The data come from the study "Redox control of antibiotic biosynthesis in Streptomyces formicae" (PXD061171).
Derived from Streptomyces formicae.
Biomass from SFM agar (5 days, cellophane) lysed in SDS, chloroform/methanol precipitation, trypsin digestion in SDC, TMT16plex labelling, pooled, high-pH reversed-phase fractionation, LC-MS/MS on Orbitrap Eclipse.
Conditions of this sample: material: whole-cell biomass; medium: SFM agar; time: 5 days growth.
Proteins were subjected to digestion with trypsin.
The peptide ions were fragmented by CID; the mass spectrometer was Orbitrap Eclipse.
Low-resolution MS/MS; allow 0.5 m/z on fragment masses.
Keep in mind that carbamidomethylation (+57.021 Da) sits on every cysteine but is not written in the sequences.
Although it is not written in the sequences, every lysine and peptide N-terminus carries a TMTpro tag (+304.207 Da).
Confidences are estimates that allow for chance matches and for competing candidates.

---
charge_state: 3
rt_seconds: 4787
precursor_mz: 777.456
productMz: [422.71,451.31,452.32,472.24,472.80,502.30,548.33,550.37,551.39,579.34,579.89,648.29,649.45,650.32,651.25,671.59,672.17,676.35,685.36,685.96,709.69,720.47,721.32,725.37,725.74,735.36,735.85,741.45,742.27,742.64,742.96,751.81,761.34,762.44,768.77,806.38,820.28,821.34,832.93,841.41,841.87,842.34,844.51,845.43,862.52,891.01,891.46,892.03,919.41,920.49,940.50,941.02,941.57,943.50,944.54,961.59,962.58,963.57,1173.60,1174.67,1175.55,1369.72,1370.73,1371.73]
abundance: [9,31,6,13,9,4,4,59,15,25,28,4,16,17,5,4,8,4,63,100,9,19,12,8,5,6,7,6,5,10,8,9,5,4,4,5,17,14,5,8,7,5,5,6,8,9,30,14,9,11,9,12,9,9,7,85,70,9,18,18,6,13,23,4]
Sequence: IETITVPDPGPGEAVVK
Reliability: 0.99
Alternatives: none
Modified residues: only the fixed ones | Theoretical neutral mass: 2329.3390 Da | Intensity explained: 47% | Source protein: Formaldehyde dehydrogenase MscR, NAD/mycothiol-dependent / S-nitrosomycothiol reductase MscR (KY5_7790, A0A291QMM6) | Protein positions: 19-35 | Organism: Streptomyces formicae | Neutral mass: 2329.346 Da
Fragment assignments:
451.31 y1
452.32 y1 iso1
502.30 y7++
550.37 y2
551.39 y2 iso1
579.34 y9++
648.29 b3
649.45 y3
676.35 y11-H2O++
685.36 y11++
720.47 y4
735.36 y12++
741.45 b12++
761.34 b4
841.41 b14++
844.51 b5-H2O
862.52 b5
891.46 b15++
941.02 b16++
943.50 b6-H2O
944.54 b6-H2O iso1
961.59 b6
1173.60 b8
1369.72 y11